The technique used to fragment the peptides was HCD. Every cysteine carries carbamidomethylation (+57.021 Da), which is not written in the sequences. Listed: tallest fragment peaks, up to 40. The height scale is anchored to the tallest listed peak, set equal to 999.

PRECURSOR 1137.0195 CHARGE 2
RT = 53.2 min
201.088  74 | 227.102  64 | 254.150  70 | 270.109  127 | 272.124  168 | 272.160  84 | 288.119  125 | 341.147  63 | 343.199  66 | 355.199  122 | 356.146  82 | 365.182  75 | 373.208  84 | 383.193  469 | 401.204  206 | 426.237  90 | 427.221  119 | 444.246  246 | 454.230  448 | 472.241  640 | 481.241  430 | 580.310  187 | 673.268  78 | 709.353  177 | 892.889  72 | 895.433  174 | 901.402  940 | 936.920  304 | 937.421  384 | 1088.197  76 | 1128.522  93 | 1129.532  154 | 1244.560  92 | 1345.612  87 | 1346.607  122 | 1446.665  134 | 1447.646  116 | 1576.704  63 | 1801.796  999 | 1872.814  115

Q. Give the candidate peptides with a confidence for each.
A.
1. EASLAPEETTDSFWEVGNYK (confidence 99%)

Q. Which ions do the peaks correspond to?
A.
- 481.24: y(4)
- 580.31: y(5)
- 709.35: y(6)
- 895.43: y(7)
- 1129.53: y(9)
- 1244.56: y(10)
- 1345.61: y(11)
- 1446.67: y(12)
- 1801.80: y(15)
- 901.40: y(15)++
- 936.92: y(16)++
- 201.09: b(2)
- 288.12: b(3)
- 401.20: b(4)
- 472.24: b(5)
- 892.89: y(15)-NH3++
- 270.11: b(3)-H2O
- 383.19: b(4)-H2O
- 454.23: b(5)-H2O
- 373.21: a(4)
- 444.25: a(5)
- 227.10: internal PE
- 254.15: internal ASL-H2O
- 272.16: internal ASL
- 343.20: internal ASLA
- 356.15: internal PEE
- 673.27: internal PEETTD
- 937.42: y(16)++ isotope
- 1346.61: y(11) isotope

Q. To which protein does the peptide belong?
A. Protein kinase C and casein kinase substrate in neurons protein 1 (PACSIN1, Q9BY11), residues 7 to 26.

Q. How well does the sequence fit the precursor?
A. Expected m/z 1137.0159; deviation +3.2 ppm.

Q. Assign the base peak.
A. m/z 1801.796 is y(15): the last 15 residues (PEETTDSFWEVGNYK), charge 1+.